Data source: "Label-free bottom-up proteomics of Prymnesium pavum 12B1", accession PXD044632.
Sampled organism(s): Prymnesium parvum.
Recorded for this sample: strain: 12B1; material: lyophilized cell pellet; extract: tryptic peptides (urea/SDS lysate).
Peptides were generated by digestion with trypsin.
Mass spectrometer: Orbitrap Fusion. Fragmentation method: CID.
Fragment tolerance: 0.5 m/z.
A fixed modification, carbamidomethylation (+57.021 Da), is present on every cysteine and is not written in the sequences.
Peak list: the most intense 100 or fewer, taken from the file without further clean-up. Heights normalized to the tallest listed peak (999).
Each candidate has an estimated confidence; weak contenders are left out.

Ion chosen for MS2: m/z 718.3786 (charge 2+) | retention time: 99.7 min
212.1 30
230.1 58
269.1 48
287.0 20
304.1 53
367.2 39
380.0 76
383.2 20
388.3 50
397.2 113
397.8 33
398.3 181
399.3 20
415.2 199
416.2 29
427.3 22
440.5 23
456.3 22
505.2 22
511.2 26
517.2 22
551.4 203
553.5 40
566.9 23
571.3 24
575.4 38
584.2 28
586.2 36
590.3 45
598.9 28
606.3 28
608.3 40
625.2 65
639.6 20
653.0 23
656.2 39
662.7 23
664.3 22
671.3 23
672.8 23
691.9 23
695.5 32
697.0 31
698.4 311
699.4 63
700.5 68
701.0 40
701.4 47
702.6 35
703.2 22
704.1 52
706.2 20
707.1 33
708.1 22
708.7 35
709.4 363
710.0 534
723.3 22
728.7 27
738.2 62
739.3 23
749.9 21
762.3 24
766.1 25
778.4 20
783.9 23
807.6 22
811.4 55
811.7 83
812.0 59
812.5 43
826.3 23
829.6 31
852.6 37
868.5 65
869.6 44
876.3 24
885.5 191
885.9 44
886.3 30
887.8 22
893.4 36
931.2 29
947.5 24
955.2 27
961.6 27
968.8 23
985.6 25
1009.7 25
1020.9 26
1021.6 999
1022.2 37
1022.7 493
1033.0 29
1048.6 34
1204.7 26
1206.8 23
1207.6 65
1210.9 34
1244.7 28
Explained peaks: 388.3 [y3], 551.4 [y4], 698.4 [y5], 811.7 [y6], 1021.6 [y8], 230.1 [b2], 415.2 [b4], 625.2 [b6], 885.5 [b8], 212.1 [b2-H2O], 269.1 [b3-H2O], 397.2 [b4-H2O], 398.3 [b4-NH3], 608.3 [b6-NH3], 868.5 [b8-NH3], 709.4 [precursor-H2O++], 399.3 [b4-NH3 M+1], 416.2 [b4 M+1], 699.4 [y5 M+1], 869.6 [b8-NH3 M+1]
Candidate sequences: {"DNGQPLLFYQLK": "almost certain, 99%"}
Mods: none
Theoretical neutral mass: 1434.7507 Da
Mass error: -5.6 ppm
Explained intensity: 48%
Protein's organism: Prymnesium parvum
Residues the ladder does not order: D1-N2, G3-Q4, P5-L6, Q10-K12